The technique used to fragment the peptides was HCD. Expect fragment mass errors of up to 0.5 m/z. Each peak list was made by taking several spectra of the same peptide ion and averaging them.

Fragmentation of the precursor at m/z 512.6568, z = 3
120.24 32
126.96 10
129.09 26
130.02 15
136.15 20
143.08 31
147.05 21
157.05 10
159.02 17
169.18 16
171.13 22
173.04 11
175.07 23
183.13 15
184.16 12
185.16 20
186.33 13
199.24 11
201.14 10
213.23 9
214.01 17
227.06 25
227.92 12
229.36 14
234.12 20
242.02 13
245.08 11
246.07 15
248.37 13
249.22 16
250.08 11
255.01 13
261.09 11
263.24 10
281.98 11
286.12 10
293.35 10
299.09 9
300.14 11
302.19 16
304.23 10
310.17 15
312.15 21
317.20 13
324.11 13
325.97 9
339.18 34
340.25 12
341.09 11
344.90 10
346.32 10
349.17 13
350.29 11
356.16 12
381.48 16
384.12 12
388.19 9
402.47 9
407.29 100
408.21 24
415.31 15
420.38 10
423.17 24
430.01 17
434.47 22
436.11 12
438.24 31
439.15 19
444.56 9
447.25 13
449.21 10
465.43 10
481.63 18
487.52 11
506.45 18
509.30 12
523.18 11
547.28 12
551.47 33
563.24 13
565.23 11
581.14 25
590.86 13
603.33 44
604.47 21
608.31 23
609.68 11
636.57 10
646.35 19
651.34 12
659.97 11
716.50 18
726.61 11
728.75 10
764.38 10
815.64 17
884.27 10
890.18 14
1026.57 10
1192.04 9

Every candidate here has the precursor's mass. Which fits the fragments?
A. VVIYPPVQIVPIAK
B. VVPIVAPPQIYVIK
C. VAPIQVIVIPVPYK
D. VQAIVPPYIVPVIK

VAPIQVIVIPVPYK, option C. Number of matched b and y ions: 4 for A, 2 for B, 12 for C and 5 for D.

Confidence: 99%
Ions assigned: 407.29 y(3), 603.33 y(5), 143.08 a(2), 129.09 y(1)-H2O, 608.31 b(6), 171.13 b(2), 604.47 y(5) iso1, 147.05 y(1), 136.15 immonium Y, 716.50 y(6), 310.17 y(2), 509.30 b(5)